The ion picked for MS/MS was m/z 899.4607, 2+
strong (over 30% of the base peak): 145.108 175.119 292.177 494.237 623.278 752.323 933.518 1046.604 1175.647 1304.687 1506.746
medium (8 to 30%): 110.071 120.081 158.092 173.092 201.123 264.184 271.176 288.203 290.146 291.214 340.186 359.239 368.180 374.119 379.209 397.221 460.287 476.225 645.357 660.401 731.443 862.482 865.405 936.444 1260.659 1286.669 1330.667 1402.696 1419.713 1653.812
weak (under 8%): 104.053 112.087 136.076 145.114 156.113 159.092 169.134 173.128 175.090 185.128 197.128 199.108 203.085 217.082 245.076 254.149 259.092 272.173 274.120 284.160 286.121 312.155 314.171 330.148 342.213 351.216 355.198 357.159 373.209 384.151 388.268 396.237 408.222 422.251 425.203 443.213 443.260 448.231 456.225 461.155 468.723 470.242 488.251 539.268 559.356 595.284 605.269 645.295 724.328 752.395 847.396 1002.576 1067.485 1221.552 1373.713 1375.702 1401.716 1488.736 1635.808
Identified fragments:
175.119 y1 +R
288.203 y2 +L
359.239 y3 +A
460.287 y4 +T
559.356 y5 +V
660.401 y6 +T
731.443 y7 +A
862.482 y8 +M
933.518 y9 +A
1046.604 y10 +I
1175.647 y11 +E
1304.687 y12 +E
1419.713 y13 +N(deam)
1506.746 y14 +S
292.177 b1 +(itraq4)-F
379.209 b2 +S
494.237 b3 +N(deam)
623.278 b4 +E
752.323 b5 +E
865.405 b6 +I
936.444 b7 +A
1067.485 b8 +M
158.092 y1-NH3
271.176 y2-NH3
342.213 y3-NH3
443.260 y4-NH3
1286.669 y12-H2O
1401.716 y13-H2O
1402.696 y13-NH3
1488.736 y14-H2O
476.225 b3-H2O
605.269 b4-H2O
847.396 b6-H2O
1221.552 b10-H2O
264.184 a1
351.216 a2
595.284 a4
724.328 a5
173.092 int. AT
173.128 int. TV-CO
175.090 int. AM-CO
185.128 int. IA
201.123 int. TV
203.085 int. AM
217.082 int. N(deam)E-CO
245.076 int. N(deam)E
259.092 int. EE
274.120 int. AMA
314.171 int. EIA
373.209 int. ATVT
374.119 int. N(deam)EE
443.213 int. EEIA
104.053 imm. M
112.087 imm. R-NH3
120.081 imm. F
145.108 tag ion
Ranked matches:
1. (itraq4)-FSN(deam)EEIAMATVTALR, near certain
Modified residues: an iTRAQ 4-plex tag on the N-terminus and deamidation on N3 | Elemental formula: C75[13C]3H128N19[15N]O26S | Theoretical neutral mass: 1796.9100 Da | Precursor mass error: -1.8 ppm | Cleavages seen: 14 of 14 | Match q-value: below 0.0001 | Order not fixed by the main ion series: none

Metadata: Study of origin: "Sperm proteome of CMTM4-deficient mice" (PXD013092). The biological material was derived from Mus musculus. Sample conditions: material: sperm; itraq mix: Cmtm4 knockout and wild type. The proteins had been digested by trypsin. Instrument = Q Exactive.